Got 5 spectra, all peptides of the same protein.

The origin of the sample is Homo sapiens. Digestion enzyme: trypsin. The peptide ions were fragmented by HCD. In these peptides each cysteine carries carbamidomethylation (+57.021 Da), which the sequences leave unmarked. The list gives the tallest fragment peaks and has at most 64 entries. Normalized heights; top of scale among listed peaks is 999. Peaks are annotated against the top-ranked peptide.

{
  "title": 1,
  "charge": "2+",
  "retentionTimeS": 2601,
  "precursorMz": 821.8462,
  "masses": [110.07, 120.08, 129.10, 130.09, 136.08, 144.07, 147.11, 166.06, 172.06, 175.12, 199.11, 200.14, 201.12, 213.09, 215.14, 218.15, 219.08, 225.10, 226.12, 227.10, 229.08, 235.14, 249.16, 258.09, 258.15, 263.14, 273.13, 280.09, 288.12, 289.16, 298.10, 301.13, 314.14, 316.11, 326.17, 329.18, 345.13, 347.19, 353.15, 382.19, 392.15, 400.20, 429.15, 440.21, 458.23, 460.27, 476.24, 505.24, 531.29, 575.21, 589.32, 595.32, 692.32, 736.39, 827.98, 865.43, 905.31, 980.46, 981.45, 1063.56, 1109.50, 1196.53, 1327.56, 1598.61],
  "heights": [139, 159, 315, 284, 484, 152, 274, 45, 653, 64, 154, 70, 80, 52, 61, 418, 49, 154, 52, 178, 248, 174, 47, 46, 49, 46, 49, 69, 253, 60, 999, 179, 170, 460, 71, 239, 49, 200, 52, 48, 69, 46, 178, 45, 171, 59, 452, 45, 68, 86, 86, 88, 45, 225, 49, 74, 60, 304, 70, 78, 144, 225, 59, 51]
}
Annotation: y1 +K 147.11, y2 +A 218.15, y3 +E 347.19, y4 +E 476.24, y5 +I 589.32, y6 +F 736.39, y7 +E 865.43, y8 +D 980.46, y9 +E 1109.50, y10 +S 1196.53, y11 +M 1327.56, b1 +(ac)-E 172.06, b2 +G 229.08, b3 +S 316.11, y1-18 129.10, y1-17 130.09, y2-18 200.14, y2-17 201.12, y3-18 329.18, y4-18 458.23, b3-18 298.10, b4-18 429.15, a1 144.07, a3 288.12, int(SM) 219.08, int(DEF) 392.15, F immonium 120.08
Peptide: (ac)-EGSMSEDEFIEEAK [0.99]

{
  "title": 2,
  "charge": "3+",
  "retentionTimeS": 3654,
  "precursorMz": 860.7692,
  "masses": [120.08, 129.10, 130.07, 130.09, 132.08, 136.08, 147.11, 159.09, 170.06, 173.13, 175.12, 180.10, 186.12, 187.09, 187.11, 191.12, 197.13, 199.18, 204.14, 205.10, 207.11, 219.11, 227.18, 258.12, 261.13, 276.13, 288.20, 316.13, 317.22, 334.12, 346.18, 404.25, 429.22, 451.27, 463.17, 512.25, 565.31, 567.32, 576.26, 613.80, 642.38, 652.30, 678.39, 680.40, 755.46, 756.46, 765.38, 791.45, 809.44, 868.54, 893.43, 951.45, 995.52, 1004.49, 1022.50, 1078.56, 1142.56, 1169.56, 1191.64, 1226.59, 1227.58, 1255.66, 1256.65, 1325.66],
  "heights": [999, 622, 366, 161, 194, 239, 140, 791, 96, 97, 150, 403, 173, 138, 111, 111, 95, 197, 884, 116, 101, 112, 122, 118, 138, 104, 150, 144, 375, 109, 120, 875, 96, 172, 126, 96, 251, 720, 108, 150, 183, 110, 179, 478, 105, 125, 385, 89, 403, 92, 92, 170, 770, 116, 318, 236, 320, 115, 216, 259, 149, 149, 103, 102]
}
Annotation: y1 +K 147.11, y2 +G 204.14, y3 +L 317.22, y4 +S 404.25, y5 +Y 567.32, y6 +I 680.40, y7 +E 809.44, y8 +W 995.52, y9 +M(ox) 1142.56, b6 652.30, b7 +I 765.38, b8 +W 951.45, b9 +A 1022.50, b10 +F 1169.56, b11 +G 1226.59, b11^2+ 613.80, b12 +V 1325.66, y1-18 129.10, y1-17 130.09, y2-18 186.12, y2-17 187.11, y9-64 1078.56, y10-64 1191.64, b9-18 1004.49, a2 207.11, int(AF-28) 191.12, int(FG) 205.10, int(AF) 219.11, int(WA) 258.12, int(LM(ox)) 261.13, int(AFG) 276.13, int(WE) 316.13, int(M(ox)W) 334.12, int(WEI) 429.22, int(M(ox)WE) 463.17, F immonium 120.08, Y immonium 136.08, W immonium 159.09
Peptide: FSSKSDIWAFGVLM(ox)WEIYSLGK [0.99]

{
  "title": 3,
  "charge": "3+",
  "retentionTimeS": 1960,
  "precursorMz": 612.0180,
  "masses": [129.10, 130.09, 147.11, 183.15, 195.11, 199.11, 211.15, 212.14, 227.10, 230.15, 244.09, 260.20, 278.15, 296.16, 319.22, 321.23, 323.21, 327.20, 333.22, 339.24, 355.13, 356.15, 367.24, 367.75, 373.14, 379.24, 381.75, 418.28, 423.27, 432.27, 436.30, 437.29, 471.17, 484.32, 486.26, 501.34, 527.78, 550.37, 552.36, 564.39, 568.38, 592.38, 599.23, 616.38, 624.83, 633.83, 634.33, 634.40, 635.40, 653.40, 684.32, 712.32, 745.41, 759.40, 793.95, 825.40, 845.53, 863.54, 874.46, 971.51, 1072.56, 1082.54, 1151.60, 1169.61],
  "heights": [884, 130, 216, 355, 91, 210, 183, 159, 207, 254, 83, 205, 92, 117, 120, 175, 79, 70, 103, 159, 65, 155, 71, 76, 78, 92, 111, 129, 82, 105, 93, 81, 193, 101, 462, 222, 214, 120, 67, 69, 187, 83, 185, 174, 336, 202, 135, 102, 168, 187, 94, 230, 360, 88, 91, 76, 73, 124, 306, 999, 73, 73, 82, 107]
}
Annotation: y1 +K 147.11, y2 +L 260.20, y4 +QI 501.34, y5 +D 616.38, y6 +E 745.41, y7 +E 874.46, y8 +P 971.51, y8^2+ 486.26, y9 +T 1072.56, y10 +P 1169.61, y11^2+ +P 633.83, b2 +TK 230.15, b5 +KPL 568.38, b6^2+ +P 333.22, b7^2+ +P 381.75, b8 +T 863.54, b8^2+ 432.27, y1-18 129.10, y1-17 130.09, y4-17 484.32, y9-18^2+ 527.78, y10-18 1151.60, y11-18^2+ 624.83, y14-18^2+ 793.95, b2-18 212.14, b4-18 437.29, b5-18 550.37, b8-18 845.53, b8-18^2+ 423.27, int(PL-28) 183.15, int(PP) 195.11, int(PT) 199.11, int(PL) 211.15, int(PE) 227.10, int(DQ) 244.09, int(PPT-18) 278.15, int(PPT) 296.16, int(KPL) 339.24, int(EDQ-18) 355.13, int(PEE) 356.15, int(EDQ) 373.14, int(KPLP) 436.30, int(PEED) 471.17, int(PEEDQ) 599.23, int(PEEDQI) 712.32
Peptide: TKKPLPPTPEEDQILK [0.99]

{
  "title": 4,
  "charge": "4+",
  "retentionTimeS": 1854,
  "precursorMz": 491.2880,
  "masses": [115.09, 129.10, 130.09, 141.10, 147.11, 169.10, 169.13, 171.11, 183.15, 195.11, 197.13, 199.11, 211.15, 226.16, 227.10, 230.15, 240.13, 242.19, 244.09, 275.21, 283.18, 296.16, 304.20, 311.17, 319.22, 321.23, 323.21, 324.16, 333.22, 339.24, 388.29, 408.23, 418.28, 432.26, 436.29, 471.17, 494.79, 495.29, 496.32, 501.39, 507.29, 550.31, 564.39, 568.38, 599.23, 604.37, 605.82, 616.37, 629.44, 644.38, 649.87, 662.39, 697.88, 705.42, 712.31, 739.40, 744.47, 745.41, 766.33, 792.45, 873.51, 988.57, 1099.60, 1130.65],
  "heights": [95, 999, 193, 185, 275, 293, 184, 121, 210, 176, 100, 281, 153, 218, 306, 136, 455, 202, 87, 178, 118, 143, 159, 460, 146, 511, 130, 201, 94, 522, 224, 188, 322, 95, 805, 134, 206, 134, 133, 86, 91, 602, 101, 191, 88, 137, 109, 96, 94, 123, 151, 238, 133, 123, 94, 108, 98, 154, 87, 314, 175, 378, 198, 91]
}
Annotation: y1 +K 147.11, y2 +K 275.21, y3 +L 388.29, y5 +QI 629.44, y6 +D 744.47, y7 +E 873.51, y9 +PE 1099.60, y9^2+ 550.31, y12^2+ +PPT 697.88, b2 +TK 230.15, b5 +KPL 568.38, b6^2+ +P 333.22, y1-18 129.10, y1-17 130.09, b3-17^2+ 171.11, int(PPT) 296.16, int(KPL) 339.24, int(KPLP) 436.29, int(PEED) 471.17, int(PEEDQ) 599.23, int(PEEDQI) 712.31
Peptide: TKKPLPPTPEEDQILKK [0.99]

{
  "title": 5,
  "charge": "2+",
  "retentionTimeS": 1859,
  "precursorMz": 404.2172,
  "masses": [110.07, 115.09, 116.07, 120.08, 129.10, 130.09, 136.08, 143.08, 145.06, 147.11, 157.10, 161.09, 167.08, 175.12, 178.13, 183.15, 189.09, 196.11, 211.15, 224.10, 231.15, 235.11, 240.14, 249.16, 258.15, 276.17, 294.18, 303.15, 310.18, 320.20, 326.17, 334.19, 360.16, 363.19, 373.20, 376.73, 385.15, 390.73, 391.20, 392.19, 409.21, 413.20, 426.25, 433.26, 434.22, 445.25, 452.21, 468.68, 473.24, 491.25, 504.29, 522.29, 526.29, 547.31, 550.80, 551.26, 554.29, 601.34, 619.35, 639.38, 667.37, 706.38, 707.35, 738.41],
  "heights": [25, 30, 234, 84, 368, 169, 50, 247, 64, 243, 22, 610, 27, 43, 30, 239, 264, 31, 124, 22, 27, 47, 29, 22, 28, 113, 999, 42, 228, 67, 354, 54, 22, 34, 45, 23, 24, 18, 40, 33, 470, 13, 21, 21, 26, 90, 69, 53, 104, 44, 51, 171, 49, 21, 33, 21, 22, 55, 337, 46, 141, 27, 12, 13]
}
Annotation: y1 +K 147.11, y2 +F 294.18, y3 +N(deam) 409.21, y4 +L 522.29, y5 +P 619.35, y5^2+ 310.18, y6 +S 706.38, b2 +TS 189.09, y1-18 129.10, y1-17 130.09, y2-18 276.17, y3-18 391.20, y3-17 392.19, y4-18 504.29, a2 161.09, a3 258.15, int(PL-28) 183.15, int(PL) 211.15, int(PLN(deam)) 326.17, int(SPLN(deam)) 413.20, int(PLN(deam)F) 473.24, F immonium 120.08
Peptide: TSPLN(deam)FK [0.99]

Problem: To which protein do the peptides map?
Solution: Tyrosine-protein kinase BTK (BTK, Q06187).

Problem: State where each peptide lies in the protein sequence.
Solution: TSPLNFK (20-26), TKKPLPPTPEEDQILK (184-199), TKKPLPPTPEEDQILKK (184-200), EGSMSEDEFIEEAK (434-447), FSSKSDIWAFGVLMWEIYSLGK (574-595).

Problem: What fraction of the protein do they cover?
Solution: 60/659 residues (9%).